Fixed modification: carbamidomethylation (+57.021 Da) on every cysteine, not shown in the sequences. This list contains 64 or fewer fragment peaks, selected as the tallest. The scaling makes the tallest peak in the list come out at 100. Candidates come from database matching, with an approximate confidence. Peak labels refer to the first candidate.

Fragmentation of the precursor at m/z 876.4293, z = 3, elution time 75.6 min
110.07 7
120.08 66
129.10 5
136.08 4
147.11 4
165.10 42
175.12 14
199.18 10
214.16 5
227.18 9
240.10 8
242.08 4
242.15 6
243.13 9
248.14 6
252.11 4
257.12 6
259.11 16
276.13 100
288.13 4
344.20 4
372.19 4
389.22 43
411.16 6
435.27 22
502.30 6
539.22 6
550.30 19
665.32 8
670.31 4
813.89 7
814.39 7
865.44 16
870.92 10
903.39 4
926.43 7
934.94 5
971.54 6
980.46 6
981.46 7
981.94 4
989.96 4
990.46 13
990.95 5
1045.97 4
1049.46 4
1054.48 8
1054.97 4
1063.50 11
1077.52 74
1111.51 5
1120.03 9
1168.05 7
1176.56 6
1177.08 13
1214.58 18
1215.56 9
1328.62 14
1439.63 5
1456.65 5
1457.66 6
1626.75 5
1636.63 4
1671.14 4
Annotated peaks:
175.12	y1
435.27	y3
550.30	y4
665.32	y5
865.44	y7
980.46	y8
1077.52	y9
1214.58	y10
1328.62	y11
813.89	y14++
870.92	y15++
934.94	y16++
1063.50	y18++
1120.03	y19++
276.13	b2
389.22	b3
502.30	b4
1439.63	y12-NH3
926.43	y16-NH3++
989.96	y17-H2O++
990.46	y17-NH3++
1054.48	y18-H2O++
1054.97	y18-NH3++
1168.05	y20-NH3++
259.11	b2-NH3
372.19	b3-NH3
248.14	a2
199.18	int(LL-CO)
214.16	int(QL-CO)
227.18	int(LL)
242.15	int(QL)
243.13	int(LE)
252.11	int(NH)
257.12	int(QQ)
110.07	immonium H
120.08	immonium F
814.39	y14++ iso1
981.46	y8 iso1
Putative peptide: FQLLEQQNGLQNHPDTVDDLFR
Est. probability: 99%
Chemical formula: C115H175N33O38
Monoisotopic mass: 2626.2776 Da
Residues whose order the peaks leave open: F1-Q2, E5-Q6, G9-Q11, T16-V17, L20-F21

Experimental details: The origin of the sample is Homo sapiens. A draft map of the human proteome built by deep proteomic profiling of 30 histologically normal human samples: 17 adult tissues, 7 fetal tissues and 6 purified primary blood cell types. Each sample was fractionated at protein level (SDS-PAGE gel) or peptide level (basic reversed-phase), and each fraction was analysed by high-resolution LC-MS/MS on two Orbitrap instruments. Experimental condition: clinical group: histologically normal; time: adult; material: B cells; extract: basic reversed-phase peptide fractionation; method: basic reversed-phase fractionation, LTQ Orbitrap Elite; fraction: 17. Which fragmentation method? HCD.